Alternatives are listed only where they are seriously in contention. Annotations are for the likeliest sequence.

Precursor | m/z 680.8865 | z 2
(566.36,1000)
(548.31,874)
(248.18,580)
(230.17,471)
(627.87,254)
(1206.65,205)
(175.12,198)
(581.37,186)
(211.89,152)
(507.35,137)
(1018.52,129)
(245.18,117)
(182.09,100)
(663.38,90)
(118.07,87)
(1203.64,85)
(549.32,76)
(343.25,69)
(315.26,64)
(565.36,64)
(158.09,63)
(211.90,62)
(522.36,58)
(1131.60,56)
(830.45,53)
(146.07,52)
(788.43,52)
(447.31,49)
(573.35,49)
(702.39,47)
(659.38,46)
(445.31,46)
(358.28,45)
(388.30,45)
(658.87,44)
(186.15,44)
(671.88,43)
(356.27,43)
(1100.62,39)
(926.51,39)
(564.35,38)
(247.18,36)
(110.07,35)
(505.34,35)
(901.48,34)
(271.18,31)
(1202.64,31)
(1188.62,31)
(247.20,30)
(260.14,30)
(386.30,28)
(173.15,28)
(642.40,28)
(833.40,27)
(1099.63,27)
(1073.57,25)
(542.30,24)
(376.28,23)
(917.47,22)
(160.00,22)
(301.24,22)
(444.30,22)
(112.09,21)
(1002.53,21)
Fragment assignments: y_1 +R at 175.12; y_6 at 659.38; y_7 +E at 788.43; y_8 +E at 917.47; y_9 +T at 1018.52; b_1 +[TMT6plex]-I at 343.25; b_2 +T at 444.30; b_3 +E at 573.35; b_4 +E at 702.39; b_5 +Q at 830.45; b_6 +A at 901.48; b_7 +T at 1002.53; b_8 +A at 1073.57; y_1-NH3 at 158.09; y_2-NH3 at 271.18; a_1 at 315.26; precursor-H2O++ at 671.88; imm. R-NH3 at 112.09; cleaved tag at 230.17
Interpretation: [TMT6plex]-ITEEQATALR
Confidence: 0.90
Modified residues: a TMT 6/10/11-plex tag on the N-terminus
Chemical formula: C55[13C]4H102N15[15N]O20
Monoisotopic mass: 1359.7561 Da
Precursor mass error: +1.7 ppm
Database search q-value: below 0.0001
Protein: Ferrochelatase (hemH, Q31S00)
Precursor neutral mass: 1359.758 Da

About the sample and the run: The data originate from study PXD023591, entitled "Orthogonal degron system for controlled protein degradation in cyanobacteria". Source species: Synechococcus elongatus PCC 7942 = FACHB-805. Experimental condition: strain: PCC 7942; method: TMT labelling, nanoLC-MS/MS Q Exactive HF-X, HCD DDA; mixed conditions: uninduced, 2 h induced, 4 h induced degron system (3 replicates each). The proteins underwent trypsin digestion.